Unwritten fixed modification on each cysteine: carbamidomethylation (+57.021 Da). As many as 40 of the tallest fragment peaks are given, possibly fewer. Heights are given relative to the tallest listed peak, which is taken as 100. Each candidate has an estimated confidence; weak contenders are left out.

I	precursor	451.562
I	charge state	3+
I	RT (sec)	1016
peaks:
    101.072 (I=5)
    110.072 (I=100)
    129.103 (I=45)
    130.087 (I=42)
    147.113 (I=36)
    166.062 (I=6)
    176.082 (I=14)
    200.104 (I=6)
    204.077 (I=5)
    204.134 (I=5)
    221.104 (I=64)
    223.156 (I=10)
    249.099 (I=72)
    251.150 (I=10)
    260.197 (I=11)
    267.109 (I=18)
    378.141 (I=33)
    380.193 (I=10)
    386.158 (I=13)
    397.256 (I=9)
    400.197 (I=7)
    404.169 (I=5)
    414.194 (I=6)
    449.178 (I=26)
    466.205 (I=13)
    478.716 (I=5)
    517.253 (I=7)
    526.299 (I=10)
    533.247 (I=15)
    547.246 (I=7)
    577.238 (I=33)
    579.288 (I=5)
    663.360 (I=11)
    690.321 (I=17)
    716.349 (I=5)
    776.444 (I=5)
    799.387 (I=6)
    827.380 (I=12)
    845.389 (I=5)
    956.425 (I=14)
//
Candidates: {"[-17.0265]-QHEAQLHEHIK": "99%"}
Modifications: cyclisation to pyroglutamate on the N-terminus
Calculated monoisotopic mass: 1351.6633 Da
Bond coverage: 9 of 10
Protein match: Histone deacetylase 4 (HDAC4, P56524)
Protein positions: 103-113
Protein's organism: Homo sapiens
Neutral mass: 1351.664 Da
Peak labels: y1 147.113, y2 260.197, y3 397.256, y4 526.299, y5 663.360, y6 776.444, b2 249.099, b3 378.141, b4 449.178, b5 577.238, b6 690.321, b7 827.380, b7++ 414.194, b8 956.425, b8++ 478.716, b9++ 547.246, y1-H2O 129.103, y1-NH3 130.087, a2 221.104, a7 799.387, internal AQ 200.104, internal LH-CO 223.156, internal LH 251.150, internal HE 267.109, internal LHE 380.193, internal HEH-H2O 386.158, internal HEH 404.169, internal HEAQ 466.205, internal LHEH 517.253, imm. Q 101.072, imm. H 110.072

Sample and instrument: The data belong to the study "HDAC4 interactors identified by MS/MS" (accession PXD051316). Sampled organism(s): Homo sapiens. Digest: trypsin. Dissociation method: HCD.